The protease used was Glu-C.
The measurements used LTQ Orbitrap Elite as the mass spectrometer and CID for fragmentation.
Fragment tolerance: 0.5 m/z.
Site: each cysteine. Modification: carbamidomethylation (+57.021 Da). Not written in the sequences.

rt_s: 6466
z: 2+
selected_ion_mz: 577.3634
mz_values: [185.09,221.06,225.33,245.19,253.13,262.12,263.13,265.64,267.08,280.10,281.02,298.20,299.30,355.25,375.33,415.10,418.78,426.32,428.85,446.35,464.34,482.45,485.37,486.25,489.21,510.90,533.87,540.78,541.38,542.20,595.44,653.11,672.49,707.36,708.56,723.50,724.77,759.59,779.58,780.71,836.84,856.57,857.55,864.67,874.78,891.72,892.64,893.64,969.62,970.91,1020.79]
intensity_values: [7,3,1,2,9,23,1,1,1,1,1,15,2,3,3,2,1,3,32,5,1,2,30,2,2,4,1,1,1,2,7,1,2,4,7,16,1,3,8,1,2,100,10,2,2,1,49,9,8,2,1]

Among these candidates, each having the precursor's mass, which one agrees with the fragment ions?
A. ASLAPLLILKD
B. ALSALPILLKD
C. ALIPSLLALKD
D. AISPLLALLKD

C; ALIPSLLALKD. Matched ions (b and y): 7 for A, 10 for B, 20 for C and 14 for D.

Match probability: 0.99
Annotated peaks:
  856.57 y8
  892.64 b9
  428.85 y8++
  485.37 y9++
  262.12 y2
  298.20 b3
  857.55 y8 isotope
  893.64 b9 isotope
  779.58 b8
  969.62 y9
  185.09 b2
  708.56 b7
  595.44 b6
  446.35 y4
  510.90 b10++
  759.59 y7
  375.33 y3
  874.78 b9-H2O
  245.19 y2-NH3
  780.71 b8 isotope